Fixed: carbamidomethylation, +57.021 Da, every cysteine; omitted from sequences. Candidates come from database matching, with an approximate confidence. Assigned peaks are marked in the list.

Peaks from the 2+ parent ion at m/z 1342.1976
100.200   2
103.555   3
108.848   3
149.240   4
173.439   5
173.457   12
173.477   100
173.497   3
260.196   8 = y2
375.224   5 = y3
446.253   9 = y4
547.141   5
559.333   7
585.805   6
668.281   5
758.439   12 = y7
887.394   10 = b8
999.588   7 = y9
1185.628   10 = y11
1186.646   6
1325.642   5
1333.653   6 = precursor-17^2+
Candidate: KLEAESNDLQEQIADLQAQIADLK (prob. 0.90)
Modifications: none
Monoisotopic mass: 2682.3712 Da
Bond coverage: 7 of 23
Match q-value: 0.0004
Protein match: Myosin-11-like isoform X1 (ROHU_015601, A0A498NNZ3)
Residues: 935-958
Protein's organism: Labeo rohita
Order not shown by the fragments: K1-D8, L9-I13, A14-D15, L16-Q17, A18-I20, L23-K24

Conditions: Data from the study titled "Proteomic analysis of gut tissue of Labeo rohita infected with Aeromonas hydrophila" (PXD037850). Taxon: Labeo rohita. Sample details: material: intestine tissue; treatment: vehicle (PBS injection); time: 48 hours post infection. Proteolysis: trypsin. Instrument used: Orbitrap Fusion. Fragmentation used: HCD.